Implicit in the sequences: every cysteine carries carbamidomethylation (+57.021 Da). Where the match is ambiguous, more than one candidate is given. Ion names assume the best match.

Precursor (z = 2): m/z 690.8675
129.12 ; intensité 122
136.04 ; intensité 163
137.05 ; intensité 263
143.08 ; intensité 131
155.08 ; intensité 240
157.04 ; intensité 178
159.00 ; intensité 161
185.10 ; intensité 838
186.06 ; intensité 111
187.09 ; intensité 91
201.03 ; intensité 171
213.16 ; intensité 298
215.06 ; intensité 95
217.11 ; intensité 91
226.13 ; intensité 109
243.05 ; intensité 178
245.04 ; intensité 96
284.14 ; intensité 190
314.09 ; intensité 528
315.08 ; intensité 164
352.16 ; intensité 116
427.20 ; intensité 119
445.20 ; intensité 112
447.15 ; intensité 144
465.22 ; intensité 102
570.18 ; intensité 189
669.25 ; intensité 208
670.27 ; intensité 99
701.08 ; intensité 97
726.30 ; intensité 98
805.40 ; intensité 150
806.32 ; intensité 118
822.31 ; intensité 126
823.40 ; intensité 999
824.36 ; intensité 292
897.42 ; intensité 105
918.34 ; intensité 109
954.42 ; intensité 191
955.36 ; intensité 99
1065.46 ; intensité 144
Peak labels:
| m/z | ion |
|---|---|
| 155.08 | y1+ |
| 669.25 | y7+ |
| 726.30 | y8+ |
| 823.40 | y9+ |
| 954.42 | y10+ |
| 185.10 | b2+ |
| 314.09 | b3+ |
| 427.20 | b4+ |
| 137.05 | y1-H2O+ |
| 805.40 | y9-H2O+ |
| 157.04 | a2+ |
| 670.27 | y7+ isotope |
| 824.36 | y9+ isotope |
| 955.36 | y10+ isotope |
Candidate sequences:
#1 IAELMPGASGAEVK[Label:13C(6)15N(2)] (0.99)
Precursor error: -0.4 ppm; Explained intensity: 55%; Protein: 26S proteasome regulatory subunit 8 (PSMC5, P62195); Residues: 347-360; Order taken from the database: I1-A2, A8-V13

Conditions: The biological source of the sample is Homo sapiens. The experiment used Orbitrap Fusion as its mass spectrometer. Fragment masses are of low resolution, good to about 0.5 m/z.